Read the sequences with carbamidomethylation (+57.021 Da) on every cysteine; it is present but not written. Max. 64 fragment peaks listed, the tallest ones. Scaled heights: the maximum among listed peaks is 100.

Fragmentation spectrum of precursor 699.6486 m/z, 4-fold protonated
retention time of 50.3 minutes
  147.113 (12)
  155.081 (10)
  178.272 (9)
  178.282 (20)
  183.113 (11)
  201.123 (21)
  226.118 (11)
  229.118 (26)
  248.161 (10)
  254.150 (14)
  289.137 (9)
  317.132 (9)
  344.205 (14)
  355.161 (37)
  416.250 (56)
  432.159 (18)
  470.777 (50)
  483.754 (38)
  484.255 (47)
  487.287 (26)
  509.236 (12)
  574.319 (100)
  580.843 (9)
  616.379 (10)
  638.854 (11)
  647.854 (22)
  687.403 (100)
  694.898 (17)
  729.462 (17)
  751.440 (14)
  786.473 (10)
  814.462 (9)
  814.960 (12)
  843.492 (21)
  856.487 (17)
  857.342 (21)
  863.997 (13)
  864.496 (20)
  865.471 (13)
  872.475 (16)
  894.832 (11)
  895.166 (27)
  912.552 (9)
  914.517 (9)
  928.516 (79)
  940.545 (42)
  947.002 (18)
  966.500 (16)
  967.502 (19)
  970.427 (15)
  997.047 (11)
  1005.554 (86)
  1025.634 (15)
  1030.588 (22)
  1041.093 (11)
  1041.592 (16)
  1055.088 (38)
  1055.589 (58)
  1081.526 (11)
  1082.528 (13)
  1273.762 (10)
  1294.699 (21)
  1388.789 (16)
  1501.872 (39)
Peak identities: 147.113 = y1+; 248.161 = y2+; 416.250 = y4+; 487.287 = y5+; 574.319 = y6+; 687.403 = y7+; 344.205 = y7++; 786.473 = y8+; 843.492 = y9+; 940.545 = y10+; 470.777 = y10++; 1294.699 = y13+; 647.854 = y13++; 856.487 = y24+++; 894.832 = y25+++; 229.118 = b2+; 912.552 = b8+; 1025.634 = b9+; 1388.789 = b12+; 694.898 = b12++; 1501.872 = b13+; 751.440 = b13++; 863.997 = b15++; 928.516 = b16++; 1005.554 = b18++; 1055.088 = b19++; 638.854 = y13-H2O++; 997.047 = b18-NH3++; 201.123 = a2+; 155.081 = int. PG; 226.118 = int. PQ; 254.150 = int. PGV; 355.161 = int. PQE; 509.236 = int. PQEPG; 864.496 = b15++ M+1; 895.166 = y25+++ M+1; 1055.589 = b19++ M+1
Rank 1: IDLTLLSRIPEHLPQEPGVLSAPATK 0.99
Modified residues: none
Elemental formula: C126H211N33O38
Theoretical neutral mass: 2794.5593 Da
Precursor error: +2.1 ppm
Order not fixed by the main ion series: L3-R8, P10-H12, P14-Q15, P23-A24

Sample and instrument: Species in the dataset: Homo sapiens and Mus musculus. The sample: genotype: JMJD5 wild type. The digestion used trypsin. Instrument: Orbitrap Fusion Lumos (fragmentation by HCD).